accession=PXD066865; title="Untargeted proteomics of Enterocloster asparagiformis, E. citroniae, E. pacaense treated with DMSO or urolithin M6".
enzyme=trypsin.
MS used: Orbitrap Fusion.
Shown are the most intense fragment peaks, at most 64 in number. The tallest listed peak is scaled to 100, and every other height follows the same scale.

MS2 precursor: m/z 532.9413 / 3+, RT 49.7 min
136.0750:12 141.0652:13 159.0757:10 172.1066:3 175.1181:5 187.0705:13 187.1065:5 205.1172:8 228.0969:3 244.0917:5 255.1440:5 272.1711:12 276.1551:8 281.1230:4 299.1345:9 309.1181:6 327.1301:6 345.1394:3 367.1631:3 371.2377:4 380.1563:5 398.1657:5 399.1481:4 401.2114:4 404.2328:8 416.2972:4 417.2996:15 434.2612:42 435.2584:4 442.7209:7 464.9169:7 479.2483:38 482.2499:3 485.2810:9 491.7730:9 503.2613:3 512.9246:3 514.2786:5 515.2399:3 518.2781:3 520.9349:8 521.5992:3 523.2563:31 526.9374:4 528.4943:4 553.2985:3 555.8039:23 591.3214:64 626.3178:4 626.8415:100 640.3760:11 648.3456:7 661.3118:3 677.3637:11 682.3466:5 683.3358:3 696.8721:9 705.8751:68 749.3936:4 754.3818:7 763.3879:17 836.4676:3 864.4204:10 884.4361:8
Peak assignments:
m/z 175.1181: y1+ +R
m/z 272.1711: y2+ +P
m/z 640.3760: y6+
m/z 434.2612: y8++ +AR
m/z 491.7730: y9++ +D
m/z 555.8039: y10++ +Q
m/z 591.3214: y11++ +A
m/z 626.8415: y12++ +A
m/z 677.3637: y13++ +T
m/z 705.8751: y14++ +G
m/z 763.3879: y15++ +D
m/z 187.0705: b2+ +AD
m/z 244.0917: b3+ +G
m/z 345.1394: b4+ +T
m/z 255.1440: y2-NH3+
m/z 696.8721: y14-H2O++
m/z 754.3818: y15-H2O++
m/z 327.1301: b4-H2O+
m/z 398.1657: b5-H2O+
m/z 159.0757: a2+
m/z 526.9374: precursor-H2O+++
Call: ADGTAAQDARPASLPR
Assignment confidence: 99%
Modifications: none | Molecular formula: C65H109N23O24 | Calculated monoisotopic mass: 1595.8016 Da | Matched intensity: 59% | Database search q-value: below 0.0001
Probably co-isolated: QADTYNVPR (2+), giving y3+ 371.2377, y4+ 485.2810, y5+ 648.3456, y6+ 749.3936, y7+ 864.4204